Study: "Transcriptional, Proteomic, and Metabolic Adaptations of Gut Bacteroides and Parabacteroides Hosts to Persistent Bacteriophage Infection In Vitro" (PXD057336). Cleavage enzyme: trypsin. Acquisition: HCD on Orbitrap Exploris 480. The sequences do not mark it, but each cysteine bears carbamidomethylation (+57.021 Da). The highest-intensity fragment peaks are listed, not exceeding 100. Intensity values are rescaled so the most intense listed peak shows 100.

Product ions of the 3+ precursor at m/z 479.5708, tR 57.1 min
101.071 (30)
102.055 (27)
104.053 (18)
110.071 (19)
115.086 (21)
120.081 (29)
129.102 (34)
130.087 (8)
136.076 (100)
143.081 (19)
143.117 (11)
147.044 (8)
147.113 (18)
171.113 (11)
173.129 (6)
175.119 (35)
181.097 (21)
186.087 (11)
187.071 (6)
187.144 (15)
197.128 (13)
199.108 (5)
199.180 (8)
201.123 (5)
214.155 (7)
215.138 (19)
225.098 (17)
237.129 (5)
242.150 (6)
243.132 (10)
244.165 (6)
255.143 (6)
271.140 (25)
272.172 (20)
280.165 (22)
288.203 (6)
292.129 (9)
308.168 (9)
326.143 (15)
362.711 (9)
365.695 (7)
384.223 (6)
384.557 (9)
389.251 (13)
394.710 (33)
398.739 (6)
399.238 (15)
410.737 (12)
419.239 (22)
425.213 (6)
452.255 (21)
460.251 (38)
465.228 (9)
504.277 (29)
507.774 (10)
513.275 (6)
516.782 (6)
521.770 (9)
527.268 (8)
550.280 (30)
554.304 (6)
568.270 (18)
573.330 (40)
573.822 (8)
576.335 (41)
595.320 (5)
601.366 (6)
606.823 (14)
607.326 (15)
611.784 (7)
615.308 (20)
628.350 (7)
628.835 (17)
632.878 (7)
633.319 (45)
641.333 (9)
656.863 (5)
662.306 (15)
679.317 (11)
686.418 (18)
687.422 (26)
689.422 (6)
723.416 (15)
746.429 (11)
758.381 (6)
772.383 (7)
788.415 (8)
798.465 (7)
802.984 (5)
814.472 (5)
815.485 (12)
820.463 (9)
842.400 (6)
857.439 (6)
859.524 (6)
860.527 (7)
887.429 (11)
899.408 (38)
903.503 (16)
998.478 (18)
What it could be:
1) LTSHVGYEMFPR | near certain
Modifications: none; Calculated monoisotopic mass: 1435.6918 Da; Bonds covered: 11 of 11; Neutral mass: 1435.691 Da
Fragment assignments:
- y1, 175.119
- y2, 272.172
- y3, 419.239
- y4, 550.280
- y5, 679.317
- y7, 899.408
- y8, 998.478
- y9^2, 568.270
- y10^2, 611.784
- y11^2, 662.306
- b2, 215.138
- b6, 595.320
- b7, 758.381
- b8, 887.429
- y2-NH3, 255.143
- b2-H2O, 197.128
- a2, 187.144
- internal TSH, 326.143
- internal TSHV, 425.213
- immonium E, 102.055
- immonium M, 104.053
- immonium H, 110.071
- immonium F, 120.081
- immonium Y, 136.076